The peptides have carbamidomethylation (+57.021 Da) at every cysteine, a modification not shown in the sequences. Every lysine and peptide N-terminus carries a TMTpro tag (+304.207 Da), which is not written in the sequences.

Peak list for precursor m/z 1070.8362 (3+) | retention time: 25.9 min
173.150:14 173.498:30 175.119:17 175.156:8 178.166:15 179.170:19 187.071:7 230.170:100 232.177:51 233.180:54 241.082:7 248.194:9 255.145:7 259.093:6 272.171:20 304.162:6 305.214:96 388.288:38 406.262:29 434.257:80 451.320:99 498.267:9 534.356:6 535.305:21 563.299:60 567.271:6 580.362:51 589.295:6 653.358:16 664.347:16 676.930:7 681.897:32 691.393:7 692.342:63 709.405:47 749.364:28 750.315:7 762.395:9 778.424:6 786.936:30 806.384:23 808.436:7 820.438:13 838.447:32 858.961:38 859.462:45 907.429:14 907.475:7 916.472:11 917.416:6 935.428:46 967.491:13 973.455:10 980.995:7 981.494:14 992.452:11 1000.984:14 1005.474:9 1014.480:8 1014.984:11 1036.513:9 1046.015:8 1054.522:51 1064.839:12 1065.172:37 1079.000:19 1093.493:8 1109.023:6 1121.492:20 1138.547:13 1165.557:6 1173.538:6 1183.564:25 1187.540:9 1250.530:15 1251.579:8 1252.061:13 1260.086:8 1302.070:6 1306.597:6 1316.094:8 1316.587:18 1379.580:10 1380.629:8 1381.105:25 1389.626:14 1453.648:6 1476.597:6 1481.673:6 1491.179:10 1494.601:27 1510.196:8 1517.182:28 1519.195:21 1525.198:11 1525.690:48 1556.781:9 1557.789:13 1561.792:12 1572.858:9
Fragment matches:
187.071	int EG
241.082	int EE-H2O
259.093	int EE
305.214	whole tag
406.262	a1
434.257	b1
451.320	y1
534.356	int TK
535.305	a2
563.299	b2
580.362	y2
664.347	a3
691.393	y3-H2O
692.342	b3
709.405	y3
749.364	b4
778.424	int EDTK
806.384	b5
808.436	y8++
820.438	y4-H2O
838.447	y4
858.961	y9++
859.462	y9++ isotope
907.429	a6
907.475	y10-H2O++
916.472	y10++
917.416	b6-H2O
935.428	b6
967.491	y5
980.995	y11++
981.494	y11++ isotope
992.452	b7
1005.474	b13-H2O++
1014.480	b13++
1014.984	b13++ isotope
1036.513	y6-H2O
1054.522	y6
1064.839	prec-H2O+++
1065.172	prec-NH3+++
1079.000	b14++
1093.493	a8
1121.492	b8
1138.547	y14++
1165.557	y7-H2O
1183.564	y7
1250.530	b9
1260.086	y17++
1379.580	b10
1476.597	b11-H2O
1494.601	b11
Peptide candidates:
1. EEEGGEGEEEDTKESEEEEK, very high, 99%
PTMs: only the fixed ones
Elemental formula: C113[13C]21H211N25[15N]6O58
Monoisotopic mass: 3209.5041 Da
Share of listed intensity explained: 59%
Bond coverage: 19 of 19
Observed mass: 3209.487 Da
Order not shown by the fragments: none

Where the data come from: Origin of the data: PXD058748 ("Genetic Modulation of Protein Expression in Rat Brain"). Organism: Rattus norvegicus. Recorded for this sample: material: whole brain. The digesting enzyme was trypsin. Acquisition: HCD on Orbitrap Fusion.